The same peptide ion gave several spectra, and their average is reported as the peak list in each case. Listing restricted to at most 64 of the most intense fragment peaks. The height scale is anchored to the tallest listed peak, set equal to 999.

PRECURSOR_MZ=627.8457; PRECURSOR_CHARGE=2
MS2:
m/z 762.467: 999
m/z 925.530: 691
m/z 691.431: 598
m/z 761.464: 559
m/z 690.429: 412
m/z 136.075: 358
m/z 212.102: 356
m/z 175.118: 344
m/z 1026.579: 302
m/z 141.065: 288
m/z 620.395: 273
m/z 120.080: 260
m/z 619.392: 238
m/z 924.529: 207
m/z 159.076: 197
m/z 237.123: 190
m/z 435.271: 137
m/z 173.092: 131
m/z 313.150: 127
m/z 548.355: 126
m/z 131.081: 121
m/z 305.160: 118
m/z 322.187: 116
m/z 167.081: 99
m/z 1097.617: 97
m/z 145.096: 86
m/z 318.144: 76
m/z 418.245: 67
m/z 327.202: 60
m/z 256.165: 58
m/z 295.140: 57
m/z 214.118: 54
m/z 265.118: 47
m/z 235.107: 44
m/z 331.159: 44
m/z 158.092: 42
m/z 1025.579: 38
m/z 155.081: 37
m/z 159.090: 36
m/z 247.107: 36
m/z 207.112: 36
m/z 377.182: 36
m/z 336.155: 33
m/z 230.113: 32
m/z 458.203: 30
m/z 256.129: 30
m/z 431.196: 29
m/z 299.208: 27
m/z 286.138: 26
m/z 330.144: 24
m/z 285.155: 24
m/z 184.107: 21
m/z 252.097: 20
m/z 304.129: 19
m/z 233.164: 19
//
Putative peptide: GTATYAAAILFR, almost certain, 99%
Modifications: none
Calculated monoisotopic mass: 1253.6768 Da
Intensity explained: 60%
Bond coverage: 10 of 11
Order not fixed by the main ion series: G1-T2
Peak assignments:
mz,ion
761.46,y7
690.43,y6
136.08,imm Y
212.10,b3-H2O
175.12,y1
141.07,b2-H2O
120.08,imm F
619.39,y5
924.53,y8
159.08,b2
237.12,internal-TY-CO
435.27,y3
173.09,internal-TA
313.15,b4-H2O
548.36,y4
131.08,a2
305.16,y2-NH3
322.19,y2
145.10,internal-TA-CO
318.14,internal-ATY-H2O
418.25,y3-NH3
327.20,internal-AAAI
256.17,internal-AAI
214.12,internal-AAA
265.12,internal-TY
235.11,internal-YA
331.16,b4
158.09,y1-NH3
1025.58,y9
155.08,internal-TA-H2O
247.11,internal-TY-H2O
207.11,internal-YA-CO
377.18,internal-YAAA
336.16,internal-ATY
230.11,b3

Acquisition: The sample derives from Homo sapiens. Dissociation method: HCD.